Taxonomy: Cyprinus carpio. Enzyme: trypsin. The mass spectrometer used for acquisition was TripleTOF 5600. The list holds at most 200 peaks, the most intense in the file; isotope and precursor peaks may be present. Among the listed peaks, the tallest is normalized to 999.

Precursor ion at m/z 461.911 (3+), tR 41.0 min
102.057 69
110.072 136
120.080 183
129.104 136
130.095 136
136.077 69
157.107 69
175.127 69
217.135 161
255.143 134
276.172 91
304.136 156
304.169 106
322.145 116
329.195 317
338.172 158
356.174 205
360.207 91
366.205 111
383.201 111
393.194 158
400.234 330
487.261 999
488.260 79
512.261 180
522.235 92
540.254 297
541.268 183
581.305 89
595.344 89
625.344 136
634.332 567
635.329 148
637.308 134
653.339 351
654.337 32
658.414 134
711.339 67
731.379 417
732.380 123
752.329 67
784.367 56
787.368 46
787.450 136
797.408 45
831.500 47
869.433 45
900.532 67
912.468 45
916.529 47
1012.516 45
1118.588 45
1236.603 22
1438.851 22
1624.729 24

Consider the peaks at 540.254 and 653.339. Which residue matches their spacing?
Measured gap 113.085 versus residue mass 113.084: a match to leucine or isoleucine (L/I).

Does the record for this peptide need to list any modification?
No, none to report.

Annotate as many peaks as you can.
329.195 y3 +GPR, 400.234 y4 +A, 487.261 y5 +S, 634.332 y6 +F, 731.379 y7 +P, 322.145 b3 +SPH, 393.194 b4 +A, 540.254 b5 +F, 653.339 b6 +I, 157.107 y1-H2O, 255.143 y2-NH3, 383.201 y4-NH3, 304.136 b3-H2O, 522.235 b5-H2O, 512.261 a5, 625.344 a6, 356.174 int HAF, 110.072 H immonium, 120.080 F immonium, 488.260 y5 isotope, 654.337 b6 isotope, 732.380 y7 isotope

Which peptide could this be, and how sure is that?
SPHAFIPFSAGPR, probability 99%

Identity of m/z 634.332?
m/z 634.332 is assigned as y6, that is, the last 6 residues (FSAGPR), charge 1+.

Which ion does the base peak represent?
m/z 487.261 is y5: the last 5 residues (SAGPR), charge 1+.

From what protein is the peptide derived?
Uncharacterized protein (A0A8C2DS32), residues 495 to 507; number of other genes with the same peptide: 15.